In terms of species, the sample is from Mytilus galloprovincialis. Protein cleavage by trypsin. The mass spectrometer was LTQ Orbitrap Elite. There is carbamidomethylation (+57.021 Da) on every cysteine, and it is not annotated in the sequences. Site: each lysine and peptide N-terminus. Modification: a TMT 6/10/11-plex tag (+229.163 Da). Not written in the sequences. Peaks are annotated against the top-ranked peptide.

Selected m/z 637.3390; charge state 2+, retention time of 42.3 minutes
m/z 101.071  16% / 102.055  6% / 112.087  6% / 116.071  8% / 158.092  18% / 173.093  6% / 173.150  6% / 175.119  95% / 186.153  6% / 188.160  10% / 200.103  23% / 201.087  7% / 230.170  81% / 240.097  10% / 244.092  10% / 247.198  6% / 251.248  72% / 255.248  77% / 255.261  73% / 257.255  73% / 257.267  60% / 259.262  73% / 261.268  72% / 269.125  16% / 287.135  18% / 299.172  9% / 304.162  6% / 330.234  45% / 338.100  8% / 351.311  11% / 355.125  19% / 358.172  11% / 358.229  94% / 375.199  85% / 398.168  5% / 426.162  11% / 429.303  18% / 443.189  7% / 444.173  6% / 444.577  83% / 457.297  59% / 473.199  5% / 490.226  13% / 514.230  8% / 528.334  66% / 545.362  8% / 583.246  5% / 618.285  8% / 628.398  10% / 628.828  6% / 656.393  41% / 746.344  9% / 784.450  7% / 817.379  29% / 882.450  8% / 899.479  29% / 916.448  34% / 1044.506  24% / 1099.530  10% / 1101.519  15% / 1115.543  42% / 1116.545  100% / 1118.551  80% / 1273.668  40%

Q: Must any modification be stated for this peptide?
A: Modifications to report: none.

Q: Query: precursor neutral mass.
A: 1272.663 Da; that is (m/z − 1.00728) times 2.

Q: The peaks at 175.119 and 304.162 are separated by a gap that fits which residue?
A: Measured gap 129.043 versus residue mass 129.043: a match to glutamate (E).

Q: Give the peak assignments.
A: 101.071 Q immonium, 102.055 E immonium, 112.087 R-NH3 immonium, 158.092 y1-NH3+, 175.119 y1+, 230.170 cleaved tag, 287.135 y2-NH3+, 299.172 int. VAQ, 304.162 y2+, 330.234 a1+, 358.172 y3-NH3+, 358.229 b1+, 375.199 y3+, 429.303 a2+, 443.189 int. AQQD, 444.173 int. QDAE, 457.297 b2+, 473.199 y4-NH3+, 490.226 y4+, 528.334 b3+, 618.285 y5+, 628.398 a4+, 628.828 prec-NH3++, 656.393 b4+, 746.344 y6+, 784.450 b5+, 817.379 y7+, 882.450 b6-NH3+, 899.479 b6+, 916.448 y8+, 1273.668 prec+

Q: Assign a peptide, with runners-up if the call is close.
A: {"QVAQQDAER": 0.99}

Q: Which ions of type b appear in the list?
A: b1, b2, b3, b4, b5 and b6.

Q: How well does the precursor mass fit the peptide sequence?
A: theoretical_mz=637.3385; error=+0.7 ppm.

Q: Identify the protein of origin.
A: Prohibitin (MGAL_10B041228, A0A8B6G5S6), residues 185 to 193; it is shared, with other genes numbering 1.